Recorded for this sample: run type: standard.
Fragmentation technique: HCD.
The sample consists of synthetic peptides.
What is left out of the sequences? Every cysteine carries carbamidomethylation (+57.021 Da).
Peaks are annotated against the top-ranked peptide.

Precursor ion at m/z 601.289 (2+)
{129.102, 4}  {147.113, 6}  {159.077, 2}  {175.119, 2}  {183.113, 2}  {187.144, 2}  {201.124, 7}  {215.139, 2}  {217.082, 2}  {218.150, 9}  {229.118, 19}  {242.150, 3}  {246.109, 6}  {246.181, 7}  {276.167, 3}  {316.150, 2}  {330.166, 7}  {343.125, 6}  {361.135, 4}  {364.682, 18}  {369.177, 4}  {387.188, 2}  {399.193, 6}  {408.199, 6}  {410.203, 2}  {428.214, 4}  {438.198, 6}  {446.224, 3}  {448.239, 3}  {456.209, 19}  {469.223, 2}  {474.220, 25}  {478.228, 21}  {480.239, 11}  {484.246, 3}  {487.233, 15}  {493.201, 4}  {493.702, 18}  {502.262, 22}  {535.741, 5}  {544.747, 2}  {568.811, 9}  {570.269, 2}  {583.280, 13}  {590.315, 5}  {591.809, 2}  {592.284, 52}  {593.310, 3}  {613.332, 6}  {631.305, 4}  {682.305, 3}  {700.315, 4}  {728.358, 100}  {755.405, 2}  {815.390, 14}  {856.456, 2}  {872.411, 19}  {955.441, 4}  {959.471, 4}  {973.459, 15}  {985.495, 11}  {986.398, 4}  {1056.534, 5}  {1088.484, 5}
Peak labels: 175.119 (y1 +R), 276.167 (y2 +T), 502.262 (y4 +PE), 631.305 (y5 +E), 728.358 (y6 +P), 364.682 (y6²⁺), 815.390 (y7 +S), 408.199 (y7²⁺), 872.411 (y8 +G), 973.459 (y9 +T), 487.233 (y9²⁺), 1088.484 (y10 +D), 544.747 (y10²⁺), 229.118 (b2 +LD), 330.166 (b3 +T), 387.188 (b4 +G), 474.220 (b5 +S), 700.315 (b7 +PE), 399.193 (y7-H2O²⁺), 955.441 (y9-H2O), 478.228 (y9-H2O²⁺), 535.741 (y10-H2O²⁺), 369.177 (b4-H2O), 456.209 (b5-H2O), 682.305 (b7-H2O), 201.124 (a2), 446.224 (a5), 592.284 (prec-H2O²⁺), 159.077 (internal TG), 217.082 (internal DT), 246.109 (internal TGS), 361.135 (internal DTGS)
Best hit: LDTGSPEPETR
Estimated confidence: 0.99
Chemical formula: C49H80N14O21 | Theoretical neutral mass: 1200.5622 Da | Share of listed intensity explained: 72% | Backbone bonds with an ion: 9 of 10
Likely also present: IRDIDAATEAK [z=2] - 147.113 (y1), 218.150 (y2), 448.239 (y4), 590.315 (y6), 613.332 (b5), 755.405 (b7), 856.456 (b8), 985.495 (b9), 1056.534 (b10)